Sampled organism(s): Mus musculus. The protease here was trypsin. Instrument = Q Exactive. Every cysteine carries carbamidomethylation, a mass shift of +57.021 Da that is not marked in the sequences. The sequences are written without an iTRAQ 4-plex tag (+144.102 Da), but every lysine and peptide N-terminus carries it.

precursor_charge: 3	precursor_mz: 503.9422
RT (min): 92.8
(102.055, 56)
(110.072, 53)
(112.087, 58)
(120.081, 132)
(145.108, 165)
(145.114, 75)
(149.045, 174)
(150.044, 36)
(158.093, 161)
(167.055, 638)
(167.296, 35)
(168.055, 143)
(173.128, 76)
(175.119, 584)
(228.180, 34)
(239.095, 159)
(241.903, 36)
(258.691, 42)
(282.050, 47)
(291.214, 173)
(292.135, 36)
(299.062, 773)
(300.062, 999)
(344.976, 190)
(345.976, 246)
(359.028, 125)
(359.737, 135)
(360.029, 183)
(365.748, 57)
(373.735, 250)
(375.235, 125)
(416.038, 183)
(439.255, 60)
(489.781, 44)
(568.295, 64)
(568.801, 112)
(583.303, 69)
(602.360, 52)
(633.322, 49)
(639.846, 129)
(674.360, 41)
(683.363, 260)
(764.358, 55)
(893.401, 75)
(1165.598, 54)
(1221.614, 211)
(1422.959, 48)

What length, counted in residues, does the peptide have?
A total of 10 residues.

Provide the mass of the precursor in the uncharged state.
In daltons, 1508.805, from (m/z − 1.00728) × 3.

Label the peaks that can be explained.
y1: 175.119
y3: 375.235
y5: 633.322
y6: 764.358
y7: 893.401
y8: 1165.598
y8^2: 583.303
y9^2: 639.846
b4^2: 373.735
b5^2: 439.255
b7^2: 568.295
y1-NH3: 158.093
imm E: 102.055
imm R-NH3: 112.087
whole tag: 145.108

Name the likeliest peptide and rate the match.
SLKEMEESIR, probability 0.99